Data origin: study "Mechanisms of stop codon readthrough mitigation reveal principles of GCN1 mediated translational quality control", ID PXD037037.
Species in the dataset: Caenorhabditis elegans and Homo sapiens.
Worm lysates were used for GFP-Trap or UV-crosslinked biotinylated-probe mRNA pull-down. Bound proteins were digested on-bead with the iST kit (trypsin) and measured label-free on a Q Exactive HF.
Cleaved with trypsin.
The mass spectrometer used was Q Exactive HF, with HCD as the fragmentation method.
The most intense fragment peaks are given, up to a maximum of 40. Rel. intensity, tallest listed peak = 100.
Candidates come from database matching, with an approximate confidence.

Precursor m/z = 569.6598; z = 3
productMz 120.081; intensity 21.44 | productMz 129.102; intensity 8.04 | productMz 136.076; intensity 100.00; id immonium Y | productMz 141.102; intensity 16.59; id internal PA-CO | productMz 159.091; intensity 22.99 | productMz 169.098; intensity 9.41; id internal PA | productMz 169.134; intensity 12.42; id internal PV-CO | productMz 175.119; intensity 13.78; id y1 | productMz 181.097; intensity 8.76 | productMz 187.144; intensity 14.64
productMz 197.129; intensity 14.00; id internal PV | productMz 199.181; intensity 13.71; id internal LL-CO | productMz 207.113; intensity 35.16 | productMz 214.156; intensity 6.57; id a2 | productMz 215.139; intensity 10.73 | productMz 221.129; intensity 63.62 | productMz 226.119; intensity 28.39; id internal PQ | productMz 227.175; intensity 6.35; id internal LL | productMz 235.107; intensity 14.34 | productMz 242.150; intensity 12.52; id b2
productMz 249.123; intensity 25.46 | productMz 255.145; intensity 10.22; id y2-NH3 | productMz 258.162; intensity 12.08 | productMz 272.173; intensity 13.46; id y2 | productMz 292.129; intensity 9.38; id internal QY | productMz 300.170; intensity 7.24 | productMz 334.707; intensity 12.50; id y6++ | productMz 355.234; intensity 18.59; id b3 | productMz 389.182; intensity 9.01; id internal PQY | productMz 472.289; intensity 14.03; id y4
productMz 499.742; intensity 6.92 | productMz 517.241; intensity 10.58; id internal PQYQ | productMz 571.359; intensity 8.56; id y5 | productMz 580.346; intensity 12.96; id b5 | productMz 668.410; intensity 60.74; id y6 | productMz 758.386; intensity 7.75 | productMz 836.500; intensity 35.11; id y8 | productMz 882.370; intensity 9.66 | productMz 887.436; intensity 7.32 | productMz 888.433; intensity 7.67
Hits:
* QLLPQYQPAPVTVPR	very high
Matched intensity: 61%
Bond coverage: 9 of 14
Order taken from the database: Q1-L2, P4-Q5, Y6-Q7, P8-A9, T12-V13